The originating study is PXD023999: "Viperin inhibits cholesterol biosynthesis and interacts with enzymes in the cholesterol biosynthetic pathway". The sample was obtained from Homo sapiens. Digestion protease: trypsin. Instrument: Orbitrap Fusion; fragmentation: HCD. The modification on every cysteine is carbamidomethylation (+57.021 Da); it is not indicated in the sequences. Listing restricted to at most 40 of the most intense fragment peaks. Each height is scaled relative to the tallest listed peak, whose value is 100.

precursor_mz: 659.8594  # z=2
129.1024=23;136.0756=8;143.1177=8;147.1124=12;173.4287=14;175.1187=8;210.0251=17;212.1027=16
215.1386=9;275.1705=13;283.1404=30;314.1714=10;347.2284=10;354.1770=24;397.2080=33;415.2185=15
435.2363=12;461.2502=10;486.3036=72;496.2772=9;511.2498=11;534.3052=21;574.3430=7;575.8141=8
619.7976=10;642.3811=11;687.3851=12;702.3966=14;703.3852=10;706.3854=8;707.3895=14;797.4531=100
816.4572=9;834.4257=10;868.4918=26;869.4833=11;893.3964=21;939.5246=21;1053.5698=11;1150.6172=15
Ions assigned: 175.1187 y1 | 486.3036 y4 | 797.4531 y7 | 868.4918 y8 | 939.5246 y9 | 1053.5698 y10 | 1150.6172 y11 | 575.8141 y11^2+ | 283.1404 int(APN) | 354.1770 int(APNA)
Leading candidate: PAPNAAPVDPTLR (prob. 99%)
Mods: none
Molecular formula: C58H95N17O18
Monoisotopic mass: 1317.7041 Da
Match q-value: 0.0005
From protein: Parafibromin (CDC73, Q6P1J9)
Neutral mass: 1317.704 Da